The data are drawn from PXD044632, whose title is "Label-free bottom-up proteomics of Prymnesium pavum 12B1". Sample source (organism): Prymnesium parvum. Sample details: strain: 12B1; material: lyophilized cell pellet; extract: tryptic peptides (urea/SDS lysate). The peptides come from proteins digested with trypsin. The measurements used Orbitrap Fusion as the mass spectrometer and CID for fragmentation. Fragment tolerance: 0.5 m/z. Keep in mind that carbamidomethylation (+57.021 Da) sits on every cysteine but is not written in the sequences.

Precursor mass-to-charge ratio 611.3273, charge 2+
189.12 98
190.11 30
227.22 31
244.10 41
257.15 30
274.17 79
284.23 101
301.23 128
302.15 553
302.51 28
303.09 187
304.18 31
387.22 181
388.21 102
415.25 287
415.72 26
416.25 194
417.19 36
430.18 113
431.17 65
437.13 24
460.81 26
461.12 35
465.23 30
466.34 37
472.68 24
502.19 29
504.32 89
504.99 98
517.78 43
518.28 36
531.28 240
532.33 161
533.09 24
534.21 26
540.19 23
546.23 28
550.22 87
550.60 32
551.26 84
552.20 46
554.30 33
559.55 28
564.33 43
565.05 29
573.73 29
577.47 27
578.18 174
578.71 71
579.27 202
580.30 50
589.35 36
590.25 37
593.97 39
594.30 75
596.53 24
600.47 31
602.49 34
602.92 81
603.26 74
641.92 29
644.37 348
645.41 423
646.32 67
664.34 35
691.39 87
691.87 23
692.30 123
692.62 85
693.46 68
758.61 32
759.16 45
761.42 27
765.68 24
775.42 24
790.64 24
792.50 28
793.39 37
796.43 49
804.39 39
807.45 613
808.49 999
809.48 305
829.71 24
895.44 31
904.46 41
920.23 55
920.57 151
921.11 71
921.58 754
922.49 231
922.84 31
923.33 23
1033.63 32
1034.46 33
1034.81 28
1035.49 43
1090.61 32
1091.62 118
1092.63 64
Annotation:
- y2, 244.10
- y3, 301.23
- y4, 430.18
- y5, 531.28
- y6, 644.37
- y7, 807.45
- y8, 920.57
- y9, 1033.63
- y10, 1090.61
- b2, 189.12
- b3, 302.15
- b4, 415.25
- b5, 578.18
- b6, 691.39
- b7, 792.50
- b8, 921.58
- a3, 274.17
- a4, 387.22
- b3-H2O or y3-NH3, 284.23
- b8 isotope, 922.49
Top hit: MGILYITEGPK [firm, 99%]
Mods: none
Chemical formula: C56H92N12O16S
Calculated monoisotopic mass: 1220.6475 Da
Precursor error: -6.1 ppm
Matched intensity: 43%
Backbone bonds with an ion: 9 of 10
Source protein: Plasma membrane ATPase (AB1Y20_014485, A0AB34IDV0)
Species: Prymnesium parvum
Order not shown by the fragments: P10-K11